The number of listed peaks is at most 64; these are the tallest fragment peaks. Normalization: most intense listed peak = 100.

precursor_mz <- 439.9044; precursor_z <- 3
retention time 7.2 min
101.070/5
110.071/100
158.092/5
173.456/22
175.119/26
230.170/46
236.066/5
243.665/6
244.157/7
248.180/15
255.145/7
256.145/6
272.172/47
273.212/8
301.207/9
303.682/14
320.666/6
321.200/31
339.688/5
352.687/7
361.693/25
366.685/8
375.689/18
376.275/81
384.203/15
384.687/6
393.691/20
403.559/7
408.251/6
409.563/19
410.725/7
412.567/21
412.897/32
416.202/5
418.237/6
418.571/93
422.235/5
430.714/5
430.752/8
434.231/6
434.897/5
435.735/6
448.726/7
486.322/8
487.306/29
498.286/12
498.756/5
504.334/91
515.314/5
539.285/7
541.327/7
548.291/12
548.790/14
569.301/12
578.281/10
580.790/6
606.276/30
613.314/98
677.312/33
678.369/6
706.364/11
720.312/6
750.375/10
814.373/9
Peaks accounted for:
  376.275 y1+ +K(+229.16)
  504.334 y2+ +Q
  321.200 y3++ +H
  435.735 y6++ +GGD
  301.207 b1+ +(+229.16)-A
  677.312 b5+
  814.373 b6+ +H
  486.322 y2-H2O+
  487.306 y2-NH3+
  244.157 y2-NH3++
  498.286 b4-CH4SO+
  613.314 b5-CH4SO+
  750.375 b6-CH4SO+
  273.212 a1+
  418.571 parent-CH4SO+++
  434.231 parent-NH3+++
  101.070 imm Q
  110.071 imm H
  230.170 whole tag
First choice: (+229.16)-AM(+15.99)GGDHQK(+229.16)
Certainty: 0.99
Modified residues: a TMT 6/10/11-plex tag on the N-terminus, oxidation on M2 and a TMT 6/10/11-plex tag on K8
Explained intensity: 56%
Precursor neutral mass: 1316.691 Da
Stretches of unproven order: G3-D5

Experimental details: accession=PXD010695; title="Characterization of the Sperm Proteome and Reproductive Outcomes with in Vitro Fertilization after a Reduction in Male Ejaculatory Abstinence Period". The sample derives from Homo sapiens. Experimental condition: material: sperm from semen; clinical group: normal. Proteins were proteolysed with trypsin. Acquired on Orbitrap Fusion with HCD.